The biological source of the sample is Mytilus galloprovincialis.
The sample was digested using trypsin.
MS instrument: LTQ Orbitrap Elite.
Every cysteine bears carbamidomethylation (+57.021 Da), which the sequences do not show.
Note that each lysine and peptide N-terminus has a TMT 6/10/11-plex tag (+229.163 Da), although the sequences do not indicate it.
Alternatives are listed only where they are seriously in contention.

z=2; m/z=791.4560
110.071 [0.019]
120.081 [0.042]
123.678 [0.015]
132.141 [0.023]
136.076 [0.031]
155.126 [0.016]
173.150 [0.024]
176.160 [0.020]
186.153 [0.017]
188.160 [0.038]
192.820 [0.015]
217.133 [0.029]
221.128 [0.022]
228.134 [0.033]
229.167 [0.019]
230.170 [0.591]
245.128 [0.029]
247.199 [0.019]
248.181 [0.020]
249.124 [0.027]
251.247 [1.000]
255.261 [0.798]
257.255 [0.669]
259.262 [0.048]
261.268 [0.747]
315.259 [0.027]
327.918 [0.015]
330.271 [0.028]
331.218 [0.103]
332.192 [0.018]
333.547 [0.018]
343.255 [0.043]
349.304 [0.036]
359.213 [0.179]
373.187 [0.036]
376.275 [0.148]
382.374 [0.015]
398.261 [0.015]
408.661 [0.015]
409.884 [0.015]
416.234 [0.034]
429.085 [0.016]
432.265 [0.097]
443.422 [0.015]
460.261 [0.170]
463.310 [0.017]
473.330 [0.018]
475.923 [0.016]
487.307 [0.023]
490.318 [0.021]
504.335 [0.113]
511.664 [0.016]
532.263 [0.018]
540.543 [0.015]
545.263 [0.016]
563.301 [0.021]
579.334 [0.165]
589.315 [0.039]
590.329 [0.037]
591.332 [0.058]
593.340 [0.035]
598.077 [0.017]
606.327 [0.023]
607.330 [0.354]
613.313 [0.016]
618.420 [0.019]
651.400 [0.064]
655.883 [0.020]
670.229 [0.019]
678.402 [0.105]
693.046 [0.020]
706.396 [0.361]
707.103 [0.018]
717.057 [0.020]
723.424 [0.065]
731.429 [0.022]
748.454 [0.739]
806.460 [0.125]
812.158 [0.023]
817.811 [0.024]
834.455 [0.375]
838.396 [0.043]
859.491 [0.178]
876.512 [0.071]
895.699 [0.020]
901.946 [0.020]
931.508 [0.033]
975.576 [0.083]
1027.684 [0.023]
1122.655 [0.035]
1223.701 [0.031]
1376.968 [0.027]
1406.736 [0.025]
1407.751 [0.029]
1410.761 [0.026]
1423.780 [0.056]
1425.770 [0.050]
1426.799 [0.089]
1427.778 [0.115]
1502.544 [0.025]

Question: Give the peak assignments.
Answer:
y1 +K	376.28
y2 +Q	504.34
y3 +F	651.40
y4 +P	748.45
y5 +Q	876.51
y6 +V	975.58
y7 +F	1122.66
y8 +T	1223.70
b1 +E	359.21
b2 +T	460.26
b3 +F	607.33
b4 +V	706.40
b5 +Q	834.46
b6 +P	931.51
y2-NH3	487.31
y4-NH3	731.43
y5-NH3	859.49
b3-H2O	589.32
a1	331.22
a2	432.27
a3	579.33
a4	678.40
a5	806.46
internal-QPF	373.19
immonium F	120.08
tag ion	230.17

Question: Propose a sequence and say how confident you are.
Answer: ETFVQPFQK
Est. probability: 0.99

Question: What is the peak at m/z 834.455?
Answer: That's b5 at m/z 834.455, in other words the first 5 residues (ETFVQ), charge 1+.

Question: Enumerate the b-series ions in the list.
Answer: b1, b2, b3, b4, b5 and b6.

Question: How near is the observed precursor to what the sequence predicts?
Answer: The deviation from the calculated m/z of 791.4557 is +0.4 ppm.